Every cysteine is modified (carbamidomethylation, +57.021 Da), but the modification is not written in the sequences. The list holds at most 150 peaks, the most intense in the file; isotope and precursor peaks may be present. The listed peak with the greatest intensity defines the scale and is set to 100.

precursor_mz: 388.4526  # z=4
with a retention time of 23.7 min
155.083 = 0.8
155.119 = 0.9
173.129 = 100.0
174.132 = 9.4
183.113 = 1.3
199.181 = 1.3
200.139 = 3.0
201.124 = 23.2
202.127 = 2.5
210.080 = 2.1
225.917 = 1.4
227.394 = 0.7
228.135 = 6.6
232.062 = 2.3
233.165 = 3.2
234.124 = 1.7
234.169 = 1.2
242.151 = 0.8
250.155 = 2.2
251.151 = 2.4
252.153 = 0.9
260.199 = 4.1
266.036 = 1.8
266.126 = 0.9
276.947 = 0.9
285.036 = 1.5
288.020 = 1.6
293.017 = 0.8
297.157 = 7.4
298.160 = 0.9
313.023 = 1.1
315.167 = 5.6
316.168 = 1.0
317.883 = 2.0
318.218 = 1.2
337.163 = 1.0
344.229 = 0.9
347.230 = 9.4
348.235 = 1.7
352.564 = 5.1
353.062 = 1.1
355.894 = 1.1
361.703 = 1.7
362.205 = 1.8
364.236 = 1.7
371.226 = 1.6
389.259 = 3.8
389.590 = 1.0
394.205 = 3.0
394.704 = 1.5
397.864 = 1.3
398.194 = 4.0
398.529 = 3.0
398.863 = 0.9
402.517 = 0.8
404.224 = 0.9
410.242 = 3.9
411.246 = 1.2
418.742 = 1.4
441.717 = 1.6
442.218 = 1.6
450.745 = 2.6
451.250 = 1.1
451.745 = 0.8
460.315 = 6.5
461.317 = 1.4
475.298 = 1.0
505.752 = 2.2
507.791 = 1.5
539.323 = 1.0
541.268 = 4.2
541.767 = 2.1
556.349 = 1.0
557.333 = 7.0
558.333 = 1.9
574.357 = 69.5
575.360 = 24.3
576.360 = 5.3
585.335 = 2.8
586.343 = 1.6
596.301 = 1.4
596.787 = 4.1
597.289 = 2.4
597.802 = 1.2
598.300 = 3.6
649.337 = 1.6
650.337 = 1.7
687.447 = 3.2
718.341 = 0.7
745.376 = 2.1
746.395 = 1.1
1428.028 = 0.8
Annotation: 404.22 y3 +QTR, 598.30 y5 +GH, 745.38 y6 +F, 441.72 y7 2+ +H, 541.27 y10 2+ +AGA, 505.75 b10 2+, 596.79 y11-NH3 2+, 201.12 a2, 202.13 a2 13C, 442.22 y7 2+ 13C, 541.77 y10 2+ 13C, 597.29 y11-NH3 2+ 13C
Best candidate: DLLQAGAHFGHQTR
Confidence: 90%
Alternatives: none in contention
Modified residues: none | Calculated monoisotopic mass: 1549.7750 Da | Precursor mass error: +4.1 ppm | Matched intensity: 12% | Bond coverage: 6 of 13 | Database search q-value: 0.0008 | Observed mass: 1549.781 Da

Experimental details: The protease used was trypsin. MS/MS on Q Exactive HF, fragmentation by HCD.